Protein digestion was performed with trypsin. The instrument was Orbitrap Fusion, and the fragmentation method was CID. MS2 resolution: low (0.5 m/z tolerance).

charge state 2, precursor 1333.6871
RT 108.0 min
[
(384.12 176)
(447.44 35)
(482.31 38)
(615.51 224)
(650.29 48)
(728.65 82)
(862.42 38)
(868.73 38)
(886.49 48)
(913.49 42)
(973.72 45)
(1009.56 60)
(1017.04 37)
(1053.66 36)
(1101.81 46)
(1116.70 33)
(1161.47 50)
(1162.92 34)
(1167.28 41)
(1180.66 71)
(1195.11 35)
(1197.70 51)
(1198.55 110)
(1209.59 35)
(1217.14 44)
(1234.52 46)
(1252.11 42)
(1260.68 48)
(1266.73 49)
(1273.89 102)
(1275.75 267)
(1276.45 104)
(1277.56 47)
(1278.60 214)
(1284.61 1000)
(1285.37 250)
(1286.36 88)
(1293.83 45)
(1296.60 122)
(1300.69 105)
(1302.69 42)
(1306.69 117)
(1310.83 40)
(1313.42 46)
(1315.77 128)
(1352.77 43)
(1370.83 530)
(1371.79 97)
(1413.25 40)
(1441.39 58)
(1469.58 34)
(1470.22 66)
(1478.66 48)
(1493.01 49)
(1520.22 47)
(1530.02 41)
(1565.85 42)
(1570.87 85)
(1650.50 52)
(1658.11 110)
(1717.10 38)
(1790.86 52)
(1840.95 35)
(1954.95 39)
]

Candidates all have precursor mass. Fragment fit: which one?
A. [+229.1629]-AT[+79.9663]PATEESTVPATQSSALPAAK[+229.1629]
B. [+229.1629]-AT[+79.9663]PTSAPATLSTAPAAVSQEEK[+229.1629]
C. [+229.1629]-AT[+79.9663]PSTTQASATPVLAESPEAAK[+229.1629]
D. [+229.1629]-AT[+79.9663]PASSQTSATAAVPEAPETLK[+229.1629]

Choice A ([+229.1629]-AT[+79.9663]PATEESTVPATQSSALPAAK[+229.1629]).

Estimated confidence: 98%
Identified fragments:
- parent-H3PO4 2+, 1284.61
- y12, 1370.83
- y4, 615.51
- b10-H2O, 1278.60
- b2-H3PO4, 384.12
- b10, 1296.60
- y15, 1658.11
- b10-H3PO4, 1198.55
- y11, 1273.89
- y12 M+1, 1371.79
- y14, 1570.87
- y5, 728.65
- b7, 1009.56
- b9, 1197.70
- y7, 886.49
- b4, 650.29
- y9, 1101.81
- y8, 973.72
- y12-H2O, 1352.77
- b13, 1565.85
- y7-H2O, 868.73
- b2, 482.31
- b6-H2O, 862.42
- b17-H3PO4, 1840.95
- y2, 447.44